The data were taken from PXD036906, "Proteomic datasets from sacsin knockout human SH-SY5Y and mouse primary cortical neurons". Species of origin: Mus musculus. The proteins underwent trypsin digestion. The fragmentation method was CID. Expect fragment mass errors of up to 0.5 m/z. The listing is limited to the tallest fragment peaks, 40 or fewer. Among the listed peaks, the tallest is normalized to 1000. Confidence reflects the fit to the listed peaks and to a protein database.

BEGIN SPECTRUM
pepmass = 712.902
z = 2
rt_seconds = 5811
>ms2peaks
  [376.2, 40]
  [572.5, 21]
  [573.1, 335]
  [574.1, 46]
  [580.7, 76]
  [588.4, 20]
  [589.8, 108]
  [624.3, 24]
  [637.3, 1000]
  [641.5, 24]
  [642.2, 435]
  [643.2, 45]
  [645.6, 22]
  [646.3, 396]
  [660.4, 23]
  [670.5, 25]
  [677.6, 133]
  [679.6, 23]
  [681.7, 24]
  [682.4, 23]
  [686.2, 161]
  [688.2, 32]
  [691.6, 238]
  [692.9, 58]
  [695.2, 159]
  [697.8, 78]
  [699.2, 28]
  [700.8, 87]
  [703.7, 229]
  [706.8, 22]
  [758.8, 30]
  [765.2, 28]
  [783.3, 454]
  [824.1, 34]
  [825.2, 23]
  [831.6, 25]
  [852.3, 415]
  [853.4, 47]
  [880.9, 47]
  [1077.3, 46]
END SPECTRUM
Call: (+229.16)-GQQVPLPQTLD [good]
Calculated mass: 1423.7874 Da; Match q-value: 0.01; Protein match: CST complex subunit TEN1 (Ten1, Q9D7K2); Neutral mass: 1423.789 Da; Order taken from the database: G1-V4, P7-Q8, T9-D11
Matched peaks:
- y5, 573.1
- y5+i, 574.1
- b4-H2O, 624.3
- b4, 642.2
- b4+i, 643.2
- y6, 686.2
- p-H2O²⁺, 703.7
- y7-H2O, 765.2
- y7, 783.3
- b6, 852.3
- b6+i, 853.4
- b8, 1077.3